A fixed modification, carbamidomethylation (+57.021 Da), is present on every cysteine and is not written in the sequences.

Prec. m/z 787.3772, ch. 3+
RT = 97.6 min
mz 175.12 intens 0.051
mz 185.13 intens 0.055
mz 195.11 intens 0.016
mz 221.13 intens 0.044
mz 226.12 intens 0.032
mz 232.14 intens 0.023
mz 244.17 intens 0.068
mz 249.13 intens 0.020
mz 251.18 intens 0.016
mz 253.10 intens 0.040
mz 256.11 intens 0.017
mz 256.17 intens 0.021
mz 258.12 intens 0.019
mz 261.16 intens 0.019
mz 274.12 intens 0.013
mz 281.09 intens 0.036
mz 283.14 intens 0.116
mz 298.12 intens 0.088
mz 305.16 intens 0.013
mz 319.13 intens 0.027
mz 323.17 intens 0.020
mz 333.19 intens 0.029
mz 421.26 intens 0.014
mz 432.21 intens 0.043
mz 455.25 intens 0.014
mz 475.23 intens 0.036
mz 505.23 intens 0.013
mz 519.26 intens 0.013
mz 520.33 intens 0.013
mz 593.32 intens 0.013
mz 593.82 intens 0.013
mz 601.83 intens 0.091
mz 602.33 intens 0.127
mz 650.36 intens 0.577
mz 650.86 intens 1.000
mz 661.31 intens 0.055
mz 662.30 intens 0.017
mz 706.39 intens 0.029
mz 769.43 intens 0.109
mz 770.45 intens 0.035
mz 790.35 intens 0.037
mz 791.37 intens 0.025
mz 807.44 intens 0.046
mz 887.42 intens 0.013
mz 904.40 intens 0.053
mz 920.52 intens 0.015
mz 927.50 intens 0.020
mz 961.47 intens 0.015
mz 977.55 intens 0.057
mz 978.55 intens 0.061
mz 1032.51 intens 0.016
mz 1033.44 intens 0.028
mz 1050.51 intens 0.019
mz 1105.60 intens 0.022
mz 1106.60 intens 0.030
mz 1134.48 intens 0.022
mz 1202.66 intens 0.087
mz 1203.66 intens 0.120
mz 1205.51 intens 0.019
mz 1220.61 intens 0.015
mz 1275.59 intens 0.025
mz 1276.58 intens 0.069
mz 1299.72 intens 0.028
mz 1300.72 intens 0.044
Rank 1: LAAWLDKEVEATENEWNEGR, probability 90%
Mods: none
Molecular formula: C103H154N28O36
Theoretical neutral mass: 2359.1081 Da
Precursor error: +0.7 ppm
Explained intensity: 10%
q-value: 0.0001
Source protein: ATP synthase subunit b (Q2F5T4)
Residues: 114-133
Taxon: Bombyx mori
Neutral mass: 2359.110 Da
Explained peaks: 175.12 y1, 185.13 b2, 232.14 y2, 256.17 b3, 475.23 y4, 661.31 y5, 790.35 y6, 904.40 y7, 927.50 b8, 1033.44 y8, 1134.48 y9
Probable second peptide in the scan: WSPPQGLTGEVVFR/2 at m/z 786.91, with 274.12 b2, 421.26 y3, 520.33 y4, 706.39 y6, 807.44 y7, 920.52 y8, 977.55 y9, 1105.60 y10, 1202.66 y11, 1299.72 y12

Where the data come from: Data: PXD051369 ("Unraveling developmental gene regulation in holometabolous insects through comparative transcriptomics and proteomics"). Sample source (organism): Bombyx mori. The sample: material: whole animal; time: pupa, day 3 post-pupation; stage: pupa. Protease for the digest: trypsin. The instrument was Orbitrap Exploris 480, and the fragmentation method was HCD.